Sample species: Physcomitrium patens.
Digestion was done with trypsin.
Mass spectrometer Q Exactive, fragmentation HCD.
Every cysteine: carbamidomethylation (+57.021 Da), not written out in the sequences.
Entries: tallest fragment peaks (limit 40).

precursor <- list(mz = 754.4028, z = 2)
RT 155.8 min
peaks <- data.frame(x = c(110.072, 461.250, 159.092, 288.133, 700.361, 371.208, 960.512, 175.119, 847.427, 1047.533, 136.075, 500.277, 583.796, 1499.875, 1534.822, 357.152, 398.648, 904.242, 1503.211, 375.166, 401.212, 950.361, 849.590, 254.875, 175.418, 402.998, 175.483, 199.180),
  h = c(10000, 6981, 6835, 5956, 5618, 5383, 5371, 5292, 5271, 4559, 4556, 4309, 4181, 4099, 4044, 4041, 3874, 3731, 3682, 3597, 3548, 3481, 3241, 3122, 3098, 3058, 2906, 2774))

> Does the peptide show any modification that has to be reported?
Reportable modification: yes; cyclisation to pyroglutamate on the N-terminus.

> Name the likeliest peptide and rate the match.
[Gln->pyro-Glu]-QLVHSLFAEVPER (prob. 99%)

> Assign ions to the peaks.
- 110.072: immonium H
- 175.119: y1
- 401.212: y3
- 461.250: b4
- 500.277: y4
- 583.796: y10-H2O²⁺
- 700.361: y6
- 847.427: y7
- 960.512: y8
- 1047.533: y9

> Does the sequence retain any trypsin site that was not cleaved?
No, none.

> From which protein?
Large ribosomal subunit protein bL17c (PHYPA_017687, A0A2K1JN78), residues 170 to 182 (not unique: other genes encoding it, 2).